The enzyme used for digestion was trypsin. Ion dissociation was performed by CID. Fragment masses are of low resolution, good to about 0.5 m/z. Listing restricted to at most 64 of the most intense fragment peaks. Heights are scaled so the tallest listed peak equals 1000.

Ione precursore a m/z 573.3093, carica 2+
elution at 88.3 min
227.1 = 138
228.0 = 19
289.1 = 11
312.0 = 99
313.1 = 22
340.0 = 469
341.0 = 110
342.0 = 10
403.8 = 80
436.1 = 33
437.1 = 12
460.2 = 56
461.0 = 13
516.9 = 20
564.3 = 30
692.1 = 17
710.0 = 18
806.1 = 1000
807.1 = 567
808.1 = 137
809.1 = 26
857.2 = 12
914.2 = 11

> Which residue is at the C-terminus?
Arginine (R).

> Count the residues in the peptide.
10 residues long.

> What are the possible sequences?
(+42.01)-ALIPSWFGGR
Probability: 0.99

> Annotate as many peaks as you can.
  436.1 y4
  806.1 y7
  403.8 y7++
  460.2 y8++
  516.9 y9++
  227.1 b2
  340.0 b3
  312.0 a3
  564.3 precursor-H2O++
  807.1 y7 M+1

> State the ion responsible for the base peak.
The peak at m/z 806.1 is the ion y7, which here means the last 7 residues (PSWFGGR), charge 1+.